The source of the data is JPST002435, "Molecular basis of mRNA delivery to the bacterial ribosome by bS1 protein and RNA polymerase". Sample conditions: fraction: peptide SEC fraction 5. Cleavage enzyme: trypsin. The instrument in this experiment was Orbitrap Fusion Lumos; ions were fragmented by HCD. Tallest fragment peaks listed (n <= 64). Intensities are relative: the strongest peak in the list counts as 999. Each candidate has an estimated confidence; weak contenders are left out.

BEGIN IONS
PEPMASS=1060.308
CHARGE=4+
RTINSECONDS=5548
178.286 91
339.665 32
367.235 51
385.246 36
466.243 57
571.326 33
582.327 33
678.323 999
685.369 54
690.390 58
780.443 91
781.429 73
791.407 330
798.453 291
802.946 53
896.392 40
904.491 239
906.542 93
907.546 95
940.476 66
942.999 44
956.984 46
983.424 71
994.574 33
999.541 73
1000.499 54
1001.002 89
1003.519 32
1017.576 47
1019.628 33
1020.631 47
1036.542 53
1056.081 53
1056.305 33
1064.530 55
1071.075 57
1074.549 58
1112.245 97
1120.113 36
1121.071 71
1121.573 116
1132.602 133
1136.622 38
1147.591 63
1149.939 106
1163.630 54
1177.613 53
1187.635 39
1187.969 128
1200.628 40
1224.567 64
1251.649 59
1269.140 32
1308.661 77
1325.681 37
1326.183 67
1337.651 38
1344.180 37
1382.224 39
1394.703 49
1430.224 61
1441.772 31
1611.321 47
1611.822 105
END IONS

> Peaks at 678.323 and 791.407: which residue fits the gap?
A gap of 113.084 fits leucine or isoleucine (L/I), residue mass 113.084.

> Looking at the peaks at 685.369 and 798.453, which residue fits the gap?
The residue matching the gap of 113.084 is leucine or isoleucine (L/I), residue mass 113.084.

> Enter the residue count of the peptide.
The peptide has 38 residues.

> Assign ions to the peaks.
339.665 y_5^2 | 367.235 b_4-H2O | 385.246 b_4 | 466.243 y_3 | 571.326 b_5 | 582.327 PVATNV internal | 678.323 y_5 | 685.369 b_6 | 780.443 b_7-H2O | 781.429 b_7-NH3 | 791.407 y_6 | 798.453 b_7 | 904.491 y_7 | 956.984 y_16^2 | 994.574 b_9 | 1000.499 y_17^2 | 1001.002 y_17^2 iso1 | 1017.576 y_8 | 1064.530 y_18^2 | 1121.071 y_19^2 | 1121.573 y_19^2 iso1 | 1132.602 y_9 | 1147.591 y_31^3 | 1177.613 y_20^2 | 1308.661 y_22^2 | 1344.180 y_23^2 | 1394.703 y_24^2 | 1430.224 y_25^2 | 1611.321 b_30^2 | 1611.822 b_30^2 iso1

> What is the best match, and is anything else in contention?
LATVWNIPVATNVATADFIIQSPHFNDAVDILIPDYQR 99%

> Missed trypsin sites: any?
Count: 0.